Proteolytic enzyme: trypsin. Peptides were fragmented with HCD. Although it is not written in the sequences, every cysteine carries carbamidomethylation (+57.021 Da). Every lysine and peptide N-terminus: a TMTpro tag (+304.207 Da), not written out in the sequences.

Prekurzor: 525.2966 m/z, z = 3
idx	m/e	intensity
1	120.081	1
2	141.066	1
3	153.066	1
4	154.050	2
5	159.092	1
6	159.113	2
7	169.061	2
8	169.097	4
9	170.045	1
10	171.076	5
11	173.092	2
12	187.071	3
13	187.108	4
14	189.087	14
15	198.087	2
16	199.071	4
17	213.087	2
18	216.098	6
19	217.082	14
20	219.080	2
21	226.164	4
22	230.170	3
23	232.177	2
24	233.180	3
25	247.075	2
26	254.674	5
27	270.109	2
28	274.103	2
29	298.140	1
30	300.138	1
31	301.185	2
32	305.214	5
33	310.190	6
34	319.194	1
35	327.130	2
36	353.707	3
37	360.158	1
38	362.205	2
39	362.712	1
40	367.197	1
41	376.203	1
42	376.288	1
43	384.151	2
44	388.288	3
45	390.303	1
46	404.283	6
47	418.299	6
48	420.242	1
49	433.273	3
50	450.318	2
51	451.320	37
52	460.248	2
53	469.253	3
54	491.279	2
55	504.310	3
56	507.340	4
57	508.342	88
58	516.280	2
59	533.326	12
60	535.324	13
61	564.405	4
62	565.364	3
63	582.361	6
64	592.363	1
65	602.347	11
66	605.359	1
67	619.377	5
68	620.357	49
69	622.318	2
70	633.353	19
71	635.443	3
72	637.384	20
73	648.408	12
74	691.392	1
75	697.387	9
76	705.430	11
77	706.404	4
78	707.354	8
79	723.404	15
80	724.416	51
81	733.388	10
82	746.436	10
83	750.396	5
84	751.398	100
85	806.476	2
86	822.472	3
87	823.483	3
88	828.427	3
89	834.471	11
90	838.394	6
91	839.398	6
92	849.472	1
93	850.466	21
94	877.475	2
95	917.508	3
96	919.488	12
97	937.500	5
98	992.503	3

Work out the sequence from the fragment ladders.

A precursor at m/z 525.2966 with charge 3+ means a neutral mass of 1572.868 Da.

y series, reading in from the C-terminus, initial value water plus a proton (19.018):
y1 451.320: +432.302 = K(+304.21)
y2 508.342: +57.022 = G
y3 637.384: +129.042 = E
y4 724.416: +87.032 = S
y5 823.483: +99.067 = V
Difference between MH+ and the last y ion: 750.39 = an unread stretch

b ions in order from the N-terminus, measured from a proton (1.007):
b1 418.299: +417.292 = L/I with the terminal +304.21
b2 533.326: +115.027 = D
b3 620.357: +87.031 = S
b4 751.398: +131.041 = M
b5 850.466: +99.068 = V
b6 937.500: +87.034 = S
Final b -> MH+ less water: 618.36 = possibly K(+304.21) + W

LDSMVSEGK matches; calculated mass 1572.868 Da. The mass differences alone cannot distinguish L from I.

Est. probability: 0.99
Assigned peaks: 751.398 -> b(4), 508.342 -> y(2), 724.416 -> y(4), 620.357 -> b(3), 451.320 -> y(1), 850.466 -> b(5), 637.384 -> y(3), 723.404 -> a(4), 217.082 -> int SE, 189.087 -> int SE-CO, 533.326 -> b(2), 919.488 -> b(6)-H2O, 602.347 -> b(3)-H2O, 733.388 -> b(4)-H2O, 310.190 -> y(3)-H2O++, 418.299 -> b(1), 619.377 -> y(3)-H2O, 305.214 -> cleaved tag, 937.500 -> b(6), 254.674 -> y(2)++, 226.164 -> y(1)++, 706.404 -> y(4)-H2O, 199.071 -> int SE-H2O, 187.108 -> int VS, 169.097 -> int VS-H2O, 469.253 -> y(6)-NH3++, 823.483 -> y(5), 822.472 -> a(5), 187.071 -> int EG, 353.707 -> y(4)-H2O++, 169.061 -> int EG-H2O, 219.080 -> int SM, 274.103 -> int SEG, 159.113 -> int VS-CO, 390.303 -> a(1), 592.363 -> a(3), 362.712 -> y(4)++, 319.194 -> y(3)++
Looks chimeric with: QAEIMDMK/3 at m/z 525.29, with 504.310 -> b(2), 582.361 -> y(2), 633.353 -> b(3), 697.387 -> y(3), 746.436 -> b(4), 828.427 -> y(4), 877.475 -> b(5), 992.503 -> b(6)